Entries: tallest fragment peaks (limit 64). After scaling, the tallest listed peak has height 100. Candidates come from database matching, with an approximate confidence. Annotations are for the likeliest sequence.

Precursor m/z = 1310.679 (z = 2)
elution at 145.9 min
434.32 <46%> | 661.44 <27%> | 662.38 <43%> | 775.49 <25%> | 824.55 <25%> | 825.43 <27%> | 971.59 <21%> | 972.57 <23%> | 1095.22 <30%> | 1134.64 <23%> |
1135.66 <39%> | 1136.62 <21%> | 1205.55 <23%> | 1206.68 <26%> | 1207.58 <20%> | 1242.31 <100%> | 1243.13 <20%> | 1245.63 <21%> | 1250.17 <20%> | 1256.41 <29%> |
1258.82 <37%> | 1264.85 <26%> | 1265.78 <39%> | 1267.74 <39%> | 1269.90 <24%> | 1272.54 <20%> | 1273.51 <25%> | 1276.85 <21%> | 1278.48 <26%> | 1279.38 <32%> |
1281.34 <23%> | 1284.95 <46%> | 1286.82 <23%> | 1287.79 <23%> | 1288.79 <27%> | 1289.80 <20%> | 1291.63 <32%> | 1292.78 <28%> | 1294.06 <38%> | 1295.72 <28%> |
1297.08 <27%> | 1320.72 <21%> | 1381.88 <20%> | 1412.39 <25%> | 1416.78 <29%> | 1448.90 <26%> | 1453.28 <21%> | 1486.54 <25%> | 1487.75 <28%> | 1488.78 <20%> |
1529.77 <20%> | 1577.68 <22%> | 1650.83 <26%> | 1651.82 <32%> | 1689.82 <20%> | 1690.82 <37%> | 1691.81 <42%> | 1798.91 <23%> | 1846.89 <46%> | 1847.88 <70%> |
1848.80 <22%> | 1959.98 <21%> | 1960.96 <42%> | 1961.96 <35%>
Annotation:
661.44 y5
824.55 y6
971.59 y7
1134.64 y8
1205.55 y9
1689.82 y13
434.32 b1
662.38 b3
775.49 b4
1959.98 b14
Proposed sequence: (+304.21)-EPMIGVNQELAYFYPELFR (0.90)
Modified residues: a TMTpro tag on the N-terminus | Monoisotopic mass: 2619.3368 Da | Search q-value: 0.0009 | Observed mass: 2619.343 Da

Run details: The sample comes from Homo sapiens. Sample conditions: strain: HEK293T; material: cultured cells; extract: AHA-labelled newly synthesized proteins, streptavidin enrichment. Proteins were digested with trypsin. MS/MS on Orbitrap Fusion Lumos, fragmentation by CID. The fragment scans are low resolution (about ±0.5 m/z).